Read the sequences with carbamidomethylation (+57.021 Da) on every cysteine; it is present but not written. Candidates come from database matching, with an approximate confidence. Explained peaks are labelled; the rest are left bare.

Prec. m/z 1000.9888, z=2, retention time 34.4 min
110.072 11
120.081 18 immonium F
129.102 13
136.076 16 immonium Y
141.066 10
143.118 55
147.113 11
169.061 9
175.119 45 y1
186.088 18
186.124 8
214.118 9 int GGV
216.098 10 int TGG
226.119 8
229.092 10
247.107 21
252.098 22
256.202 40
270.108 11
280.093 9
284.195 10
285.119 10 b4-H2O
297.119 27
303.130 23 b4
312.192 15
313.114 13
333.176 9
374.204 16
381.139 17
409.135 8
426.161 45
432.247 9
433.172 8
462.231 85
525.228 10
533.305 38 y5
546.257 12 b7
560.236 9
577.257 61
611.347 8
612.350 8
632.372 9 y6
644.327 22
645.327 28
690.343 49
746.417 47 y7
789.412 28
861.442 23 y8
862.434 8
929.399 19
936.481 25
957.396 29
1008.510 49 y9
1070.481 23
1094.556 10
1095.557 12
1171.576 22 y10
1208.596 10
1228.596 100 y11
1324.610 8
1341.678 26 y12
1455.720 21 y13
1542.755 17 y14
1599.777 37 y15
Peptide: STGGVGSNLGYFDNVGSTLR
Confidence: high
Elemental formula: C85H133N25O31
Calculated monoisotopic mass: 1999.9599 Da
Mass error: +1.6 ppm
Share of listed intensity explained: 38%
Cleavages seen: 13 of 19
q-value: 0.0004
Order not fixed by the main ion series: S1-G4, G16-L19

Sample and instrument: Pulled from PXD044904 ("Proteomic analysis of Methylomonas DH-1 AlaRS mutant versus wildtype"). The sample analysed here came from Methylomonas sp. The study asks why a single-point mutation (L219M) in alanyl-tRNA synthetase raises lactate tolerance in the methanotroph Methylomonas sp. DH-1. Whole-cell proteomes of strains carrying wild-type AlaRS or AlaRS L219M were compared under normal growth and lactate stress. Experimental condition: strain: DH-1; material: cells; medium: nitrate mineral salts medium with 20% methane. The digest was prepared with trypsin. Run on Q Exactive Plus, fragmented with HCD.